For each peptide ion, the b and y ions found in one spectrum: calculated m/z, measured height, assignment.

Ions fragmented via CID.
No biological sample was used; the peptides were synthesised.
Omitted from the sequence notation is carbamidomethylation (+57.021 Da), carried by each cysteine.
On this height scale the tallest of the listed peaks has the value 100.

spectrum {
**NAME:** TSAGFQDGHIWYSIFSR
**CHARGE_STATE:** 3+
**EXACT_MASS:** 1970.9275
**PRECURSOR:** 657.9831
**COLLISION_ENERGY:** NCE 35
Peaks
189.087   2 "b_2+"
260.124   1 "b_3+"
409.219   7 "y_3+"
451.194   1 "b_9++"
464.214   2 "b_5+"
479.743   1 "y_7++"
507.736   4 "b_10++"
522.303   3 "y_4+"
592.273   3 "b_6+"
600.775   11 "b_11++"
609.336   8 "y_5+"
633.325   13 "y_10++"
682.307   4 "b_12++"
690.838   7 "y_11++"
707.299   2 "b_7+"
725.823   2 "b_13++"
754.868   19 "y_12++"
772.399   11 "y_6+"
782.365   2 "b_14++"
828.402   16 "y_13++"
856.913   55 "y_14++"
892.431   100 "y_15++"
935.947   8 "y_16++"
958.478   6 "y_7+"
1014.464   2 "b_10+"
}

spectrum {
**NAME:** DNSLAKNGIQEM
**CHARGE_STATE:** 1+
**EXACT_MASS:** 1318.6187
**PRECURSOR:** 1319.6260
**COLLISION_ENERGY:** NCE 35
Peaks
430.193   1 "b_4+"
501.230   7 "b_5+"
577.265   1 "y_5+"
629.325   5 "b_6+"
691.308   6 "y_6+"
743.368   19 "b_7+"
800.390   5 "b_8+"
819.403   41 "y_7+"
890.440   33 "y_8+"
913.474   22 "b_9+"
1003.524   10 "y_9+"
1041.532   17 "b_10+"
1090.556   19 "y_10+"
1170.575   35 "b_11+"
1204.599   100 "y_11+"
}

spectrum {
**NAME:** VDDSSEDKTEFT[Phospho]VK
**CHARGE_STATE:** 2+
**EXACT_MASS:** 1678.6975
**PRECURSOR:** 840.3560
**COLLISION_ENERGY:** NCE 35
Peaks
246.181   4 "y_2+"
330.130   5 "b_3+"
417.162   4 "b_4+"
427.195   7 "y_3+"
438.683   1 "b_8++"
466.728   2 "y_7++"
504.194   4 "b_5+"
524.242   4 "y_8++"
574.264   8 "y_4+"
588.763   100 "y_9++"
627.262   59 "b_11++"
632.279   5 "y_10++"
633.236   9 "b_6+"
675.795   43 "y_11++"
703.306   7 "y_5+"
717.769   1 "b_12++"
733.308   78 "y_12++"
748.263   30 "b_7+"
767.303   25 "b_13++"
804.354   35 "y_6+"
876.358   9 "b_8+"
932.449   21 "y_7+"
977.406   7 "b_9+"
1047.476   11 "y_8+"
1106.448   24 "b_10+"
1176.518   7 "y_9+"
1253.517   21 "b_11+"
1263.550   3 "y_10+"
1350.583   1 "y_11+"
1434.531   1 "b_12+"
1465.609   1 "y_12+"
1533.599   10 "b_13+"
}

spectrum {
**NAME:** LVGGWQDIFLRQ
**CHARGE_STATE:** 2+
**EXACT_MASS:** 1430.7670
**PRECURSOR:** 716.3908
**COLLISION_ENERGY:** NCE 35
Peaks
213.160   3 "b_2+"
270.181   4 "b_3+"
303.178   37 "y_2+"
327.203   2 "b_4+"
416.262   35 "y_3+"
460.253   1 "y_7++"
513.282   12 "b_5+"
553.293   4 "y_8++"
563.330   100 "y_4+"
581.804   1 "y_9++"
610.315   35 "y_10++"
641.341   13 "b_6+"
643.356   55 "b_11++"
659.849   15 "y_11++"
676.414   24 "y_5+"
756.367   13 "b_7+"
791.441   48 "y_6+"
869.452   32 "b_8+"
919.500   54 "y_7+"
1016.520   18 "b_9+"
1105.579   13 "y_8+"
1129.604   24 "b_10+"
1162.600   10 "y_9+"
1219.622   74 "y_10+"
1285.705   20 "b_11+"
}

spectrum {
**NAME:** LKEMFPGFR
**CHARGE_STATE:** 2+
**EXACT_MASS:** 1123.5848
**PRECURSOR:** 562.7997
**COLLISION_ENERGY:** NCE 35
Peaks
242.186   17 "b_2+"
371.229   13 "b_3+"
379.209   2 "y_3+"
476.262   31 "y_4+"
502.269   7 "b_4+"
506.258   18 "y_8++"
623.330   19 "y_5+"
649.338   16 "b_5+"
746.391   1 "b_6+"
754.370   30 "y_6+"
883.413   100 "y_7+"
950.480   2 "b_8+"
}

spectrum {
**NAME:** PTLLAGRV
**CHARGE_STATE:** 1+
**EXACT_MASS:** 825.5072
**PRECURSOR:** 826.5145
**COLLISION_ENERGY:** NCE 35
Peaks
312.192   7 "b_3+"
331.209   3 "y_3+"
425.276   5 "b_4+"
496.313   11 "b_5+"
515.330   3 "y_5+"
553.334   5 "b_6+"
628.414   11 "y_6+"
709.436   100 "b_7+"
729.462   14 "y_7+"
}

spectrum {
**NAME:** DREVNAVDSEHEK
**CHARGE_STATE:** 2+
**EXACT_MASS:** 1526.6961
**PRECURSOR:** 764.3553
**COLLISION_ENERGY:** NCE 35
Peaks
272.135   1 "b_2+"
276.155   3 "y_2+"
401.178   2 "b_3+"
413.214   12 "y_3+"
500.246   3 "b_4+"
542.257   2 "y_4+"
614.289   5 "b_5+"
626.781   36 "b_11++"
629.289   56 "y_5+"
685.326   6 "b_6+"
691.303   75 "b_12++"
706.842   100 "y_12++"
744.316   12 "y_6+"
784.395   20 "b_7+"
843.384   4 "y_7+"
899.422   79 "b_8+"
914.421   4 "y_8+"
986.454   5 "b_9+"
1028.464   5 "y_9+"
1115.496   41 "b_10+"
1127.533   3 "y_10+"
1252.555   13 "b_11+"
1256.575   4 "y_11+"
1381.598   2 "b_12+"
}

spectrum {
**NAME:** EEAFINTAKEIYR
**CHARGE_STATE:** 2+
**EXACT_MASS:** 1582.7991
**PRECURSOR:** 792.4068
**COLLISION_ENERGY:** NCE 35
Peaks
259.092   3 "b_2+"
330.130   8 "b_3+"
338.182   7 "y_2+"
390.224   1 "y_6++"
440.748   1 "y_7++"
451.266   16 "y_3+"
477.198   7 "b_4+"
497.769   20 "y_8++"
554.311   17 "y_9++"
580.309   27 "y_4+"
590.282   4 "b_5+"
627.846   64 "y_10++"
663.364   79 "y_11++"
704.325   4 "b_6+"
705.351   2 "b_12++"
708.404   24 "y_5+"
727.886   23 "y_12++"
779.441   21 "y_6+"
876.410   3 "b_8+"
880.489   32 "y_7+"
994.532   100 "y_8+"
1004.505   1 "b_9+"
1107.616   50 "y_9+"
1133.547   6 "b_10+"
1246.631   4 "b_11+"
1254.684   10 "y_10+"
1325.721   6 "y_11+"
1409.695   3 "b_12+"
}

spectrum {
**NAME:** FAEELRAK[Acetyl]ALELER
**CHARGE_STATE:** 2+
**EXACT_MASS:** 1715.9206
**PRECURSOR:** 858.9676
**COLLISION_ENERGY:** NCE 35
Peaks
304.162   2 "y_2+"
348.155   4 "b_3+"
417.246   28 "y_3+"
450.761   1 "y_7++"
477.198   4 "b_4+"
486.280   2 "y_8++"
494.267   2 "b_8++"
529.785   4 "b_9++"
546.288   11 "y_4+"
564.330   6 "y_9++"
586.327   1 "b_10++"
590.282   2 "b_5+"
620.872   100 "y_10++"
650.848   2 "b_11++"
659.372   12 "y_5+"
685.394   57 "y_11++"
707.390   2 "b_12++"
730.409   29 "y_6+"
746.383   15 "b_6+"
749.915   6 "y_12++"
771.912   2 "b_13++"
785.433   7 "y_13++"
817.420   6 "b_7+"
900.515   20 "y_7+"
971.552   46 "y_8+"
987.526   15 "b_8+"
1058.563   16 "b_9+"
1171.647   17 "b_10+"
1240.737   1 "y_10+"
1300.690   55 "b_11+"
1413.774   10 "b_12+"
1542.816   52 "b_13+"
}

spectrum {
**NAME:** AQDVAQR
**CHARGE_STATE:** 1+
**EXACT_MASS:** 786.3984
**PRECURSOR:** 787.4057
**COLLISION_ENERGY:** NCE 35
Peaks
303.178   1 "y_2+"
315.130   6 "b_3+"
374.215   4 "y_3+"
414.198   3 "b_4+"
473.283   100 "y_4+"
485.235   6 "b_5+"
588.310   10 "y_5+"
613.294   3 "b_6+"
}

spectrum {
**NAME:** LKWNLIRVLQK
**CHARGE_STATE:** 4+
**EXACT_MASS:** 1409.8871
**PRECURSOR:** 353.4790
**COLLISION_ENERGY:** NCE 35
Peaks
147.113   1 "y_1+"
242.186   2 "b_2+"
271.658   1 "b_4++"
275.171   1 "y_2+"
290.536   5 "y_7+++"
322.216   7 "y_5++"
328.200   3 "b_5++"
341.887   2 "b_8+++"
378.758   45 "y_6++"
379.582   22 "b_9+++"
384.742   16 "b_6++"
390.577   15 "y_9+++"
422.268   3 "b_10+++"
428.266   28 "b_3+"
433.275   100 "y_10+++"
435.300   14 "y_7++"
492.322   2 "y_8++"
542.309   2 "b_4+"
568.869   2 "b_9++"
585.361   2 "y_9++"
}

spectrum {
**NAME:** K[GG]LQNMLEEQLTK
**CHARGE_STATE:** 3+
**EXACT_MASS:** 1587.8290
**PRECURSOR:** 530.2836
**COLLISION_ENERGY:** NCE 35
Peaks
248.160   18 "y_2+"
299.669   5 "b_4++"
356.229   29 "b_2+"
361.245   9 "y_3+"
365.189   24 "b_5++"
374.198   26 "y_6++"
421.731   56 "b_6++"
430.740   23 "y_7++"
484.288   13 "b_3+"
486.253   55 "b_7++"
489.303   11 "y_4+"
496.260   10 "y_8++"
550.774   6 "b_8++"
553.282   5 "y_9++"
598.331   11 "b_4+"
614.803   12 "b_9++"
617.311   14 "y_10++"
618.346   34 "y_5+"
671.345   41 "b_10++"
673.853   11 "y_11++"
721.869   51 "b_11++"
729.371   49 "b_5+"
747.388   100 "y_6+"
842.455   15 "b_6+"
860.472   25 "y_7+"
}

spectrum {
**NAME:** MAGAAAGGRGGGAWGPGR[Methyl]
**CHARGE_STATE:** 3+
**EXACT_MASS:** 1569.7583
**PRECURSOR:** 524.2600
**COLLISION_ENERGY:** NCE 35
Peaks
189.135   1 "y_1+"
200.619   2 "y_4++"
203.085   10 "b_2+"
260.106   10 "b_3+"
293.658   4 "y_5++"
329.177   2 "y_6++"
331.143   14 "b_4+"
343.209   5 "y_3+"
372.185   2 "b_9++"
386.198   2 "y_8++"
400.230   18 "y_4+"
402.181   17 "b_5+"
414.709   1 "y_9++"
429.206   3 "b_11++"
457.717   3 "b_12++"
473.218   22 "b_6+"
493.235   21 "b_13++"
549.781   84 "y_12++"
585.300   100 "y_13++"
586.310   36 "y_5+"
587.261   4 "b_8+"
614.786   6 "b_15++"
620.818   94 "y_14++"
656.337   12 "y_15++"
657.347   3 "y_6+"
663.312   1 "b_16++"
684.848   92 "y_16++"
714.368   1 "y_7+"
720.366   49 "y_17++"
828.411   2 "y_9+"
914.426   1 "b_12+"
985.463   6 "b_13+"
}

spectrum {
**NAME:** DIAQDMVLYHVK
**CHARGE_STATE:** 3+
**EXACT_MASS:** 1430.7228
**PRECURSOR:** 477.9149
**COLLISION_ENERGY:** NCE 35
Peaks
229.118   7 "b_2+"
502.765   2 "y_8++"
566.795   7 "y_9++"
602.313   100 "y_10++"
}